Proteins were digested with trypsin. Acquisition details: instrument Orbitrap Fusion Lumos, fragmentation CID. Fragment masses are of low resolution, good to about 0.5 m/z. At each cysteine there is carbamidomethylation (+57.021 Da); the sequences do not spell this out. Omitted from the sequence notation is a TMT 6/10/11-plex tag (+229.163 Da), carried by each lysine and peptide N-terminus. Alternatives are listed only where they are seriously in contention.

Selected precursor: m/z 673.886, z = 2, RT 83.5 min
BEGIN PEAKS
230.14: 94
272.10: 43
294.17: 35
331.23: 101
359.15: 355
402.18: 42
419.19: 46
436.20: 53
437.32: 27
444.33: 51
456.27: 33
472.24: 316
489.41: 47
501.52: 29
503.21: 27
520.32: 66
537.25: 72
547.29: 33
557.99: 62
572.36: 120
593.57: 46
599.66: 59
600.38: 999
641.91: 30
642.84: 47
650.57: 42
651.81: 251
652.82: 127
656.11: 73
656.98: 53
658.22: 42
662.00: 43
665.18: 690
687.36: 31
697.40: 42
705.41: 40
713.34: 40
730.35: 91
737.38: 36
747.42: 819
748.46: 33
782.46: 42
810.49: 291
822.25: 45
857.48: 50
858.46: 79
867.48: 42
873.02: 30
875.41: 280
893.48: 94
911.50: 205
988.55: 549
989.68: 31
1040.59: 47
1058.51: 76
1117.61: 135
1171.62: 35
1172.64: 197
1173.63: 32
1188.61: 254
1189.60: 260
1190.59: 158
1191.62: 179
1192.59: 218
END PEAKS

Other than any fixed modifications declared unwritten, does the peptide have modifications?
The answer is no.

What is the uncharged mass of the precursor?
In daltons, 1345.757, from (m/z − 1.00728) × 2.

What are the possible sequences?
#1 ELQPLTFNR (99%)

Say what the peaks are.
y(2)-NH3 (272.10), a(1) (331.23), b(1) (359.15), y(3)-NH3 (419.19), y(3) (436.20), a(2) (444.33), b(2) (472.24), y(4)-NH3 (520.32), y(4) (537.25), a(3) (572.36), b(3) (600.38), prec-H2O²⁺ (665.18), b(4) (697.40), y(6)-NH3 (730.35), y(6) (747.42), y(6) M+1 (748.46), a(5) (782.46), b(5) (810.49), y(7)-H2O (857.48), y(7)-NH3 (858.46), y(7) (875.41), b(6)-H2O (893.48), b(6) (911.50), y(8) (988.55), y(8) M+1 (989.68), b(7)-H2O (1040.59), b(7) (1058.51), b(8) (1172.64), b(8) M+1 (1173.63)

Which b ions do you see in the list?
b1, b2, b3, b4, b5, b6, b7 and b8.

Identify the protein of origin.
RecQ-mediated genome instability protein 1 (RMI1, Q9H9A7), residues 335 to 343.

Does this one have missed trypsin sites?
None present.

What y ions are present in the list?
y3, y4, y6, y7 and y8.